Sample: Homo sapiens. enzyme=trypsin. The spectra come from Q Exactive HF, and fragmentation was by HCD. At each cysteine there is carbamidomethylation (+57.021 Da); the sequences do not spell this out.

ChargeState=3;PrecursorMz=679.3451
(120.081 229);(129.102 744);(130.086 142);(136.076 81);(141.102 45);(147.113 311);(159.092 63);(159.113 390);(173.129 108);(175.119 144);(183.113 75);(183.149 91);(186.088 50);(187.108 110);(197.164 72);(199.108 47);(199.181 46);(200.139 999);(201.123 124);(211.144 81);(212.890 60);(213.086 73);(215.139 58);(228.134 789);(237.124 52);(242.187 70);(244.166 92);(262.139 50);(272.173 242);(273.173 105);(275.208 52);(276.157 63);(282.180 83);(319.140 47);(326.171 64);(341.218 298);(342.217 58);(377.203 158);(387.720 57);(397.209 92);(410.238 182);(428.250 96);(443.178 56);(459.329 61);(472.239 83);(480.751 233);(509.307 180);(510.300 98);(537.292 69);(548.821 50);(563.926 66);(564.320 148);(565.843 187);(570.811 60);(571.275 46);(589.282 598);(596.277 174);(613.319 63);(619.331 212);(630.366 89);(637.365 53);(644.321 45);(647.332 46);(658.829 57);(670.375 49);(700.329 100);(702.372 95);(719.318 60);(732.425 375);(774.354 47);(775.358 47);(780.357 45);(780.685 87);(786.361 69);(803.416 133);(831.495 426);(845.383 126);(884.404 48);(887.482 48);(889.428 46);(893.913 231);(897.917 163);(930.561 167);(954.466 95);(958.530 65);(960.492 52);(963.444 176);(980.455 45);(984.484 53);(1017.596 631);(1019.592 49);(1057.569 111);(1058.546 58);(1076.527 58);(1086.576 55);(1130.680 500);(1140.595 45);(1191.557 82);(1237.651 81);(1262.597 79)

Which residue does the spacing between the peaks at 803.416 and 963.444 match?
Gap 160.028: cysteine (C) with carbamidomethylation, residue mass 160.031.

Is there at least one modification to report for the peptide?
Nope.

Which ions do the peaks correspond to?
120.081 -> imm. F, 129.102 -> y1-H2O, 130.086 -> y1-NH3, 147.113 -> y1, 242.187 -> b2, 276.157 -> y2, 326.171 -> int LPD, 377.203 -> y3, 387.720 -> b6^2+, 443.178 -> int PDTE, 472.239 -> b8-NH3^2+, 480.751 -> b8^2+, 537.292 -> b9^2+, 571.275 -> y5-H2O, 589.282 -> y5, 596.277 -> y10^2+, 637.365 -> b5, 658.829 -> b11-H2O^2+, 700.329 -> y12^2+, 702.372 -> y6, 803.416 -> y7, 897.917 -> y15^2+, 954.466 -> y16^2+, 960.492 -> b8, 963.444 -> y8, 1076.527 -> y9, 1191.557 -> y10, 1262.597 -> y11

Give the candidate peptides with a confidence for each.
{"KLFTFHADICTLPDTEK": "confident"}

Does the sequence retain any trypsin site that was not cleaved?
1 found, after K1.